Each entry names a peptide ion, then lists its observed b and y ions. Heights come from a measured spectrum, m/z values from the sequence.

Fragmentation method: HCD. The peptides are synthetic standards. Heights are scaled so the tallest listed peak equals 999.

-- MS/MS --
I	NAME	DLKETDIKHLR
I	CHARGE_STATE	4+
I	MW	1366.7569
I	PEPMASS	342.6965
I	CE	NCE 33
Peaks
- 175.12 / 490 y1
- 213.13 / 200 y3^2
- 222.82 / 70 y5^3
- 229.12 / 20 b2
- 277.18 / 160 y4^2
- 288.20 / 380 y2
- 333.72 / 190 y5^2
- 391.24 / 70 y6^2
- 425.26 / 999 y3
- 441.76 / 70 y7^2
- 486.26 / 30 b4
- 506.28 / 40 y8^2
- 553.36 / 460 y4
- 570.33 / 30 y9^2
- 587.30 / 20 b5
- 666.44 / 80 y5
- 781.47 / 70 y6
- 882.52 / 20 y7
- 1011.56 / 20 y8

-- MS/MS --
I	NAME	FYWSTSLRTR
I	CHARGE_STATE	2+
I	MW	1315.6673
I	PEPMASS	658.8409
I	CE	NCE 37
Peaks
- 175.12 / 541 y1
- 276.17 / 217 y2
- 311.14 / 578 b2
- 316.70 / 84 y5^2
- 367.22 / 84 y6^2
- 410.74 / 132 y7^2
- 432.27 / 60 y3
- 497.22 / 96 b3
- 503.78 / 999 y8^2
- 545.35 / 60 y4
- 584.25 / 60 b4
- 585.31 / 722 y9^2
- 632.38 / 156 y5
- 733.43 / 205 y6
- 820.46 / 554 y7
- 1006.54 / 385 y8
- 1041.52 / 72 b8
- 1142.56 / 36 b9
- 1169.61 / 36 y9

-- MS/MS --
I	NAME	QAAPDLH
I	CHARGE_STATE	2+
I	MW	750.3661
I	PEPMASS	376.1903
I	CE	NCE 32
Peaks
- 156.08 / 999 y1
- 200.10 / 40 b2
- 241.12 / 420 y4^2
- 269.16 / 360 y2
- 271.14 / 30 b3
- 276.64 / 20 y5^2
- 384.19 / 190 y3
- 481.24 / 340 y4
- 552.28 / 90 y5
- 623.31 / 10 y6

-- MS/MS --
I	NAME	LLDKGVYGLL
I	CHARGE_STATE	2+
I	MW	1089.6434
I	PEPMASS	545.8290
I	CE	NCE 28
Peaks
- 132.10 / 949 y1
- 227.18 / 230 b2
- 245.19 / 250 y2
- 302.21 / 50 y3
- 342.20 / 50 b3
- 395.23 / 20 b7^2
- 423.74 / 120 b8^2
- 465.27 / 70 y4
- 470.30 / 30 b4
- 480.28 / 40 b9^2
- 527.32 / 40 b5
- 626.39 / 170 b6
- 749.46 / 40 y7
- 789.45 / 140 b7
- 846.47 / 999 b8
- 864.48 / 380 y8
- 959.56 / 440 b9
- 977.57 / 100 y9

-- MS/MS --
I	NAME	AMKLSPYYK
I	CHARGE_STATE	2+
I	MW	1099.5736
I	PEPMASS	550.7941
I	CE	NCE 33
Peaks
- 147.11 / 509 y1
- 203.08 / 90 b2
- 310.18 / 609 y2
- 331.18 / 50 b3
- 444.26 / 240 b4
- 449.76 / 460 y7^2
- 473.24 / 130 y3
- 515.28 / 160 y8^2
- 531.30 / 150 b5
- 570.29 / 919 y4
- 628.35 / 50 b6
- 657.32 / 829 y5
- 770.41 / 999 y6
- 791.41 / 120 b7
- 898.50 / 809 y7
- 1029.54 / 50 y8